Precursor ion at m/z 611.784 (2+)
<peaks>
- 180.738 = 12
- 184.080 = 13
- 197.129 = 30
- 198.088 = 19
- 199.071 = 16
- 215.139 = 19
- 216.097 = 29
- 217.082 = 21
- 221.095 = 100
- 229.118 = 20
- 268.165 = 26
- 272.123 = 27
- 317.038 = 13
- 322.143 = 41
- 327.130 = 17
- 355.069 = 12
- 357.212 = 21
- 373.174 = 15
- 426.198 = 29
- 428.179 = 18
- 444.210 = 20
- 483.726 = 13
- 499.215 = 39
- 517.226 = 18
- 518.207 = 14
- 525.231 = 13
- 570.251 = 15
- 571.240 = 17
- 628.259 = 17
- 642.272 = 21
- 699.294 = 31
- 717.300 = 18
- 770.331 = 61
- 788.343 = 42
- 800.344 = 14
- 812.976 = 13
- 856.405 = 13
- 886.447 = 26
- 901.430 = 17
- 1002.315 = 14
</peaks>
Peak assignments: 221.095: y2 +AM, 322.143: y3 +T, 216.097: b3 +GAS, 517.226: b6 +ETA, 717.300: b8 +EA, 788.343: b9 +A, 901.430: b10 +I, 198.088: b3-H2O, 327.130: b4-H2O, 428.179: b5-H2O, 499.215: b6-H2O, 628.259: b7-H2O, 699.294: b8-H2O, 770.331: b9-H2O, 197.129: internal-IT-H2O, 199.071: internal-SE-H2O, 215.139: internal-IT, 217.082: internal-SE, 272.123: internal-AEA, 357.212: internal-AAIT, 373.174: internal-TAEA
Plausible peptides: {"GASETAEAAITAM": "99%"}
Molecular formula: C49H83N13O21S | Theoretical neutral mass: 1221.5547 Da | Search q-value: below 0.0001 | From protein: Sulfur oxidation protein SoxZ (soxZ, Q8KDM8) | Protein's organism: Chlorobaculum tepidum | Order taken from the database: G1-S3, E4-A6, E7-A8, A12-M13

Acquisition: organism=Chlorobaculum tepidum TLS. Experimental condition: material: whole cell lysate; time: 40 hours post incubation. Enzyme: trypsin. Peptides were fragmented with HCD.